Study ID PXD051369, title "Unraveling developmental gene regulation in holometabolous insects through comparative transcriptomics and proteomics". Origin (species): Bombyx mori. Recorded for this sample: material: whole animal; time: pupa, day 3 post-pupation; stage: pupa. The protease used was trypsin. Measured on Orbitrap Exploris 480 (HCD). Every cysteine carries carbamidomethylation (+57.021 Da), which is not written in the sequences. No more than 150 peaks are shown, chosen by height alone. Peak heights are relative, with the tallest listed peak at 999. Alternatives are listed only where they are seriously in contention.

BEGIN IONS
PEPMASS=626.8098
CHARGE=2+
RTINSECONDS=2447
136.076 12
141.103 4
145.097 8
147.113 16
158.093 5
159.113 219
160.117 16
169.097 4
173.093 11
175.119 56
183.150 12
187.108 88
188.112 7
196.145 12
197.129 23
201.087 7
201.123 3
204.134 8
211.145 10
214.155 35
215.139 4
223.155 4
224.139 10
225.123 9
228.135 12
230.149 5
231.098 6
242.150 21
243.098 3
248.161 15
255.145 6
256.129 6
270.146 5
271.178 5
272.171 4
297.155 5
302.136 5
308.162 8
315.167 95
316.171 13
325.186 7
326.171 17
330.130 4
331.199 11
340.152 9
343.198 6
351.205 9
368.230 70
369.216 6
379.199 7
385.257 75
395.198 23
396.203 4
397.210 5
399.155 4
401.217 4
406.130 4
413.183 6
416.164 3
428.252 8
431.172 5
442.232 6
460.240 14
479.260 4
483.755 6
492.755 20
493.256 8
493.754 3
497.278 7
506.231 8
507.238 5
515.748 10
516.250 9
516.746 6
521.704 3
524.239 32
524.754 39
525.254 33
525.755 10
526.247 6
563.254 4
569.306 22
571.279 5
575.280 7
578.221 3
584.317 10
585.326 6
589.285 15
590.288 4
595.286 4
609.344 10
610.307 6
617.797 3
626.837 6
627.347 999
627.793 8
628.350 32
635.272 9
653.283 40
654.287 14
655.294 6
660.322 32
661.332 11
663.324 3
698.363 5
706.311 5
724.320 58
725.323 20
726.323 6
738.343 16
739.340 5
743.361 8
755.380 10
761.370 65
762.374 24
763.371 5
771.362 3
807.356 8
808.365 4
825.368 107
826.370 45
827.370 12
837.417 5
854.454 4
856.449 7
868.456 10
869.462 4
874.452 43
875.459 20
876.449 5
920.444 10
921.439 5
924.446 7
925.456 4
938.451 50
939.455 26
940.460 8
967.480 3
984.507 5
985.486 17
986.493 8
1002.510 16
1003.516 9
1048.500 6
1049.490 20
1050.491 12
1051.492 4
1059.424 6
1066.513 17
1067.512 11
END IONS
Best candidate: SVQLTAEEM(ox)TK (confidence 0.99)
PTMs: oxidation on M9
Explained intensity: 47%
Bonds covered: 9 of 10
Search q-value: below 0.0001
Precursor neutral mass: 1251.605 Da
Assignments: 147.113: y1, 248.161: y2, 395.198: y3, 524.239: y4, 653.283: y5, 724.320: y6, 825.368: y7, 938.451: y8, 1066.513: y9, 187.108: b2, 315.167: b3, 428.252: b4, 230.149: y2-H2O, 331.199: y3-CH4SO, 460.240: y4-CH4SO, 506.231: y4-H2O, 589.285: y5-CH4SO, 635.272: y5-H2O, 660.322: y6-CH4SO, 706.311: y6-H2O, 761.370: y7-CH4SO, 807.356: y7-H2O, 874.452: y8-CH4SO, 920.444: y8-H2O, 1002.510: y9-CH4SO, 1048.500: y9-H2O, 1049.490: y9-NH3, 524.754: y9-H2O^2, 169.097: b2-H2O, 297.155: b3-H2O, 159.113: a2, 145.097: TA-CO internal, 173.093: TA internal, 197.129: LT-H2O internal, 201.087: AE internal, 214.155: QL-CO internal, 215.139: LT internal, 228.135: VQ internal, 242.150: QL internal, 302.136: TAE internal, 325.186: QLT-H2O internal, 330.130: AEE internal, 343.198: QLT internal, 406.130: EEM(ox) internal, 160.117: a2 iso1, 188.112: b2 iso1, 316.171: b3 iso1, 396.203: y3 iso1, 507.238: y4-H2O iso1, 525.254: y9-H2O^2 iso1, 525.755: y9-H2O^2 iso2, 590.288: y5-CH4SO iso1, 654.287: y5 iso1, 655.294: y5 iso2, 725.323: y6 iso1, 726.323: y6 iso2, 762.374: y7-CH4SO iso1, 763.371: y7-CH4SO iso2, 808.365: y7-H2O iso1, 826.370: y7 iso1, 827.370: y7 iso2, 875.459: y8-CH4SO iso1, 921.439: y8-H2O iso1, 939.455: y8 iso1, 940.460: y8 iso2, 1003.516: y9-CH4SO iso1, 1050.491: y9-NH3 iso1, 1051.492: y9-NH3 iso2, 1067.512: y9 iso1